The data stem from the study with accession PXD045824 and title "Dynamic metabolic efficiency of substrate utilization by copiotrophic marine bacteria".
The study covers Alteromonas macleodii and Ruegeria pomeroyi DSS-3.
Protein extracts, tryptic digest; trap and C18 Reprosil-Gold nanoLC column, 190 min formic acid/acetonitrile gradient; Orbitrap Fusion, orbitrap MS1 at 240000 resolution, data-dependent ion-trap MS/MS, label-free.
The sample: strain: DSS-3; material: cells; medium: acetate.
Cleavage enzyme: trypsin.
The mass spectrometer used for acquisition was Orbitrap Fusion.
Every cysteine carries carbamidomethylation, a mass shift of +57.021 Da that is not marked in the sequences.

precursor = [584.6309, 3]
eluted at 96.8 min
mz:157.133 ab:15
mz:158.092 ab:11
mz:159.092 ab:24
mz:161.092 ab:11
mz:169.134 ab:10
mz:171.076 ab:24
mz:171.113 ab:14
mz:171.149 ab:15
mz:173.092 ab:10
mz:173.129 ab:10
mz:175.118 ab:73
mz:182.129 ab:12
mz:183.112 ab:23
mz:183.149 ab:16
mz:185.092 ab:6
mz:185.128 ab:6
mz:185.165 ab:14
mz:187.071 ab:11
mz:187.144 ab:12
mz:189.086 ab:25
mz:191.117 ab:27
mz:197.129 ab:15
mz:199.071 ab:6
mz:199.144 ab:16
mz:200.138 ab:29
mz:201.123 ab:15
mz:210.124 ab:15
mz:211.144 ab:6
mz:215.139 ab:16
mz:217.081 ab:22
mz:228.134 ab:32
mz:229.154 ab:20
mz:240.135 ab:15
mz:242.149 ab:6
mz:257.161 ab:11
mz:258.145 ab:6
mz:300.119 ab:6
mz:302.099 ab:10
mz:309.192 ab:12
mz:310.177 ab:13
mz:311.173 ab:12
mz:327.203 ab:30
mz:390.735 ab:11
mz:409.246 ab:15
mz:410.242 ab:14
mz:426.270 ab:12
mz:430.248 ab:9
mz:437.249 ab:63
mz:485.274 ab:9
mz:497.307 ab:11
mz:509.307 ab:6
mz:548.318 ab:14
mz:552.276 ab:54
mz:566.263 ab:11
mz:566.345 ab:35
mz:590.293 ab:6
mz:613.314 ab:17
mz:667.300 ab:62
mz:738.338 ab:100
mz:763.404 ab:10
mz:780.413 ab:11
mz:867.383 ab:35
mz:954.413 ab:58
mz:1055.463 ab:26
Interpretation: QVVVASITSEADDYVR (very high)
Modified residues: none
Formula: C75H122N20O28
Calculated monoisotopic mass: 1750.8737 Da
Share of listed intensity explained: 73%
Bond coverage: 12 of 15
Source protein: Threonine--tRNA ligase (thrS, Q5LTX8)
Protein positions: 551-566
Protein's organism: Ruegeria pomeroyi
Neutral mass: 1750.871 Da
Peaks accounted for:
mz:157.133 ab:15 = unassigned
mz:158.092 ab:11 = y1-NH3
mz:159.092 ab:24 = unassigned
mz:161.092 ab:11 = internal-TS-CO
mz:169.134 ab:10 = unassigned
mz:171.076 ab:24 = internal-TS-H2O
mz:171.113 ab:14 = internal-VA
mz:171.149 ab:15 = internal-VV-CO
mz:173.092 ab:10 = unassigned
mz:173.129 ab:10 = internal-SI-CO
mz:175.118 ab:73 = y1
mz:182.129 ab:12 = unassigned
mz:183.112 ab:23 = internal-SI-H2O
mz:183.149 ab:16 = unassigned
mz:185.092 ab:6 = unassigned
mz:185.128 ab:6 = unassigned
mz:185.165 ab:14 = unassigned
mz:187.071 ab:11 = internal-AD
mz:187.144 ab:12 = internal-IT-CO
mz:189.086 ab:25 = internal-TS
mz:191.117 ab:27 = unassigned
mz:197.129 ab:15 = internal-IT-H2O
mz:199.071 ab:6 = internal-SE-H2O
mz:199.144 ab:16 = internal-VV
mz:200.138 ab:29 = a2
mz:201.123 ab:15 = internal-SI
mz:210.124 ab:15 = b2-H2O
mz:211.144 ab:6 = unassigned
mz:215.139 ab:16 = internal-IT
mz:217.081 ab:22 = internal-SE
mz:228.134 ab:32 = b2
mz:229.154 ab:20 = unassigned
mz:240.135 ab:15 = internal-VAS-H2O
mz:242.149 ab:6 = unassigned
mz:257.161 ab:11 = y2-NH3
mz:258.145 ab:6 = internal-VAS
mz:300.119 ab:6 = unassigned
mz:302.099 ab:10 = internal-ADD
mz:309.192 ab:12 = b3-H2O
mz:310.177 ab:13 = b3-NH3
mz:311.173 ab:12 = unassigned
mz:327.203 ab:30 = b3
mz:390.735 ab:11 = unassigned
mz:409.246 ab:15 = b4-NH3
mz:410.242 ab:14 = unassigned
mz:426.270 ab:12 = b4
mz:430.248 ab:9 = unassigned
mz:437.249 ab:63 = y3
mz:485.274 ab:9 = unassigned
mz:497.307 ab:11 = b5
mz:509.307 ab:6 = unassigned
mz:548.318 ab:14 = unassigned
mz:552.276 ab:54 = y4
mz:566.263 ab:11 = unassigned
mz:566.345 ab:35 = unassigned
mz:590.293 ab:6 = unassigned
mz:613.314 ab:17 = unassigned
mz:667.300 ab:62 = y5
mz:738.338 ab:100 = y6
mz:763.404 ab:10 = unassigned
mz:780.413 ab:11 = unassigned
mz:867.383 ab:35 = y7
mz:954.413 ab:58 = y8
mz:1055.463 ab:26 = y9